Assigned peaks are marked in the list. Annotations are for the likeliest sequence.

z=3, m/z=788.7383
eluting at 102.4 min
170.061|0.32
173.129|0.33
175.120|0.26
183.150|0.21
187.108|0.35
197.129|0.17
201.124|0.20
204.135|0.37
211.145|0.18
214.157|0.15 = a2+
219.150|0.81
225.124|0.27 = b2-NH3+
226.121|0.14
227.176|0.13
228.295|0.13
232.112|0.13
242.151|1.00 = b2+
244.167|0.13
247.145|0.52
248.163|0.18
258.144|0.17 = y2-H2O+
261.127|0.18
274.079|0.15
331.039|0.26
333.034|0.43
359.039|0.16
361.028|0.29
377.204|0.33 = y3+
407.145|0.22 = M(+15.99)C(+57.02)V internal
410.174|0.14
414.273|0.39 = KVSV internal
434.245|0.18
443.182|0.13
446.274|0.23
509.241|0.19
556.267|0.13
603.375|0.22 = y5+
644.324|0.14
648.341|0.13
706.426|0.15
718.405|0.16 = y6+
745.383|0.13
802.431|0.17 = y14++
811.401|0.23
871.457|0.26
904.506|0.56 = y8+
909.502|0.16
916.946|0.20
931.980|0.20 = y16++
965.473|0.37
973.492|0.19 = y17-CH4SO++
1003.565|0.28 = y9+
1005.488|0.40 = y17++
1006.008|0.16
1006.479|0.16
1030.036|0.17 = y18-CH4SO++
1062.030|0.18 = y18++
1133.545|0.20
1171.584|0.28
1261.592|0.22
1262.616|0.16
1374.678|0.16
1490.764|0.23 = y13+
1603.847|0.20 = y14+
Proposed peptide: LQIM(+15.99)C(+57.02)VIEDDKVSVDLLTEK (prob. 99%)
Modifications: oxidation on M4 and carbamidomethylation on C5
Theoretical neutral mass: 2363.1964 Da
Mass error: -1.4 ppm
Matched intensity: 35%
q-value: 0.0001
Protein: Elongation factor 1-beta' (P29522)
Species: Bombyx mori
Order not fixed by the main ion series: L1-Q2, C5-V6, E8-K11, S13-V14, T18-K20

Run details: This one is from Bombyx mori. Proteins were cut into peptides with trypsin. Instrument: Orbitrap Exploris 480 (fragmentation by HCD).